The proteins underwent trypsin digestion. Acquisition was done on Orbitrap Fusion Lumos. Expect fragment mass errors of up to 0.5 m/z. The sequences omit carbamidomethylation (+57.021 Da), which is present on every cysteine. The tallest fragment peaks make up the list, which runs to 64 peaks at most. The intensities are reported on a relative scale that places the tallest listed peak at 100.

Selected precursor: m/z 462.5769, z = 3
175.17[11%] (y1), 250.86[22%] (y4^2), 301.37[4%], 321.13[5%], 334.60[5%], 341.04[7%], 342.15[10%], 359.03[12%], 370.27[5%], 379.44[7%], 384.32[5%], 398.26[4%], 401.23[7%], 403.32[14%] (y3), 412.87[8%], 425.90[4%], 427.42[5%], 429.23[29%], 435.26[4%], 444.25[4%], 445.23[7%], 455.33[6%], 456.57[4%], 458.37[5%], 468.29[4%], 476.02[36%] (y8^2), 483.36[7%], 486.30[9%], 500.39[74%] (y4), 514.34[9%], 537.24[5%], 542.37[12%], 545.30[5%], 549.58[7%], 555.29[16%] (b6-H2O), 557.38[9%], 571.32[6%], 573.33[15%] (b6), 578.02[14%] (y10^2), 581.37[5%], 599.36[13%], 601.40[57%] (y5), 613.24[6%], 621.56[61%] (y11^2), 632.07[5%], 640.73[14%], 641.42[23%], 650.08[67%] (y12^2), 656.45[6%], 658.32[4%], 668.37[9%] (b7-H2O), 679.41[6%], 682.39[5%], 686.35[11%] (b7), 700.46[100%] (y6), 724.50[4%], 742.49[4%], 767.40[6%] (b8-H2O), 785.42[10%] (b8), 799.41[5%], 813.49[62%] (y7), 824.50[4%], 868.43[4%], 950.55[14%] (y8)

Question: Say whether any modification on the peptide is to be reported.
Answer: No modifications to list.

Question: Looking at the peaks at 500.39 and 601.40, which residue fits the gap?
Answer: A residue mass of 101.05, that of threonine (T), matches the observed gap of 101.01.

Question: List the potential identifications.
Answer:
1) SGSGFHIVTPLDR (0.99)

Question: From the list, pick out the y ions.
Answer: y1, y3, y4, y5, y6, y7, y8, y10, y11 and y12.

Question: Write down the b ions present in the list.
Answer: b6, b7 and b8.

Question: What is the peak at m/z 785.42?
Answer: The ion b8 gives the peak at m/z 785.42; it corresponds to the first 8 residues (SGSGFHIV), charge 1+.

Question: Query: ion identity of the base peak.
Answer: m/z 700.46 is y6: the last 6 residues (VTPLDR), charge 1+.